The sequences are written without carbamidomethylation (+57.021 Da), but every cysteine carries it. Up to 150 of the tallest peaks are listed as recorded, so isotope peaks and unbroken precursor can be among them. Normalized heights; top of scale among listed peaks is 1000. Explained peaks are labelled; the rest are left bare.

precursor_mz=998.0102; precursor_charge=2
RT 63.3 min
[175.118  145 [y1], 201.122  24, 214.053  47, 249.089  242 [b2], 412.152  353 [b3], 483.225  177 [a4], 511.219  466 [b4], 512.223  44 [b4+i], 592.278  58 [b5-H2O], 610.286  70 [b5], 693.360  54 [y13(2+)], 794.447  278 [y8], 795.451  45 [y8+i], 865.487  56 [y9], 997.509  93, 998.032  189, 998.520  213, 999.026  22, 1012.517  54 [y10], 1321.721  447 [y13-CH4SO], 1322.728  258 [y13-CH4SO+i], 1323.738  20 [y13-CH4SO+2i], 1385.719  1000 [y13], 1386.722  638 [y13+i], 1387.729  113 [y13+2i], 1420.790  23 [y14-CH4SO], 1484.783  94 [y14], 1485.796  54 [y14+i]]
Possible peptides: {"TM(+15.99)YVVPYLM(+15.99)APPGSPLAR": 0.90}
Modified residues: oxidation on M2 and oxidation on M9
Formula: C91H143N21O25S2
Calculated mass: 1994.0005 Da
Mass error: +2.7 ppm
Matched intensity: 89%
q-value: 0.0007
Precursor neutral mass: 1994.006 Da

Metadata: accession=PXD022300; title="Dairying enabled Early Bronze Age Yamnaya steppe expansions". Experimental condition: organism: Homo sapiens; material: dental calculus (ancient). Proteins were digested with trypsin. Measurements were performed with Q Exactive HF as the instrument.